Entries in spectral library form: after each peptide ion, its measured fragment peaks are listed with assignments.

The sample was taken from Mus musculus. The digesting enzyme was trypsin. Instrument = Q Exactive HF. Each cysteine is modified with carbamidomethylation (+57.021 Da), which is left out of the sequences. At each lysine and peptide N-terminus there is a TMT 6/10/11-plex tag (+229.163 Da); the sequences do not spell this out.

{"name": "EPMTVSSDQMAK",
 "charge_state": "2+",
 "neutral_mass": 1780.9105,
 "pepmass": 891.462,
 "mass_to_charge": [120.081, 172.545, 173.150, 175.156, 176.160, 188.160, 201.106, 230.170, 244.075, 244.166, 248.181, 272.070, 298.177, 312.138, 313.244, 330.148, 330.269, 331.218, 359.213, 376.276, 447.313, 473.329, 578.353, 587.305, 617.297, 620.398, 660.360, 670.344, 688.355, 703.062, 706.412, 710.878, 774.428, 908.471, 995.503, 1423.710],
 "intensity": [13, 1, 2, 2, 5, 7, 2, 100, 2, 2, 2, 9, 2, 3, 2, 2, 2, 19, 22, 26, 9, 99, 3, 2, 2, 5, 2, 2, 3, 2, 8, 2, 2, 2, 6, 2],
 "annotation": ["", "", "", "", "", "", "", "intact tag", "", "", "", "", "", "int PMT-H2O", "", "int PMT", "", "a1", "b1", "y1", "y2", "", "y3", "b3", "", "", "a4", "b4-H2O", "b4", "", "y4", "", "", "y6", "y7", "y11"]}
Conf.: confident, 99%

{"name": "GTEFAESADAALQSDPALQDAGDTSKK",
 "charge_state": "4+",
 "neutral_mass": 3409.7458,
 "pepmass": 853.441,
 "mass_to_charge": [120.081, 136.076, 141.102, 157.134, 159.077, 159.092, 169.097, 171.077, 175.119, 185.092, 187.071, 188.160, 199.072, 216.098, 230.170, 242.150, 244.093, 248.181, 270.108, 274.103, 282.181, 284.124, 304.043, 338.182, 368.197, 376.276, 386.260, 432.719, 433.297, 461.310, 467.229, 473.328, 476.236, 489.360, 502.748, 517.282, 547.334, 560.261, 569.266, 582.853, 586.314, 636.356, 640.367, 664.351, 704.396, 711.435, 735.388, 760.939, 829.415, 844.982, 864.431, 873.453, 907.403, 921.614, 933.452, 951.461, 1038.443, 1039.443, 1093.663, 1137.526, 1164.700, 1208.563, 1279.601, 1279.725],
 "intensity": [24, 20, 10, 6, 22, 8, 18, 6, 17, 7, 28, 8, 13, 8, 100, 9, 26, 39, 9, 21, 7, 6, 7, 11, 10, 60, 8, 8, 14, 18, 13, 11, 7, 9, 10, 23, 6, 7, 6, 24, 8, 6, 9, 47, 13, 16, 38, 12, 14, 45, 44, 7, 6, 10, 10, 11, 6, 7, 8, 20, 11, 10, 9, 8],
 "annotation": ["imm(F)", "", "int PA-CO", "", "int SA", "", "int PA", "", "", "", "int AD", "", "", "int QS", "intact tag", "int LQ", "int QD", "", "", "int SAD", "int PAL", "int DPA", "", "", "", "y1", "", "", "", "y4++", "", "", "", "", "", "b3", "y6++", "", "", "y7++", "", "a4", "y8++", "b4", "y9++", "", "b5", "y10++", "", "y12++", "b6", "", "", "y4", "b7-H2O", "b7", "", "", "y6", "b9", "y7", "b10", "b11", "y8"]}
Conf.: confident, 99%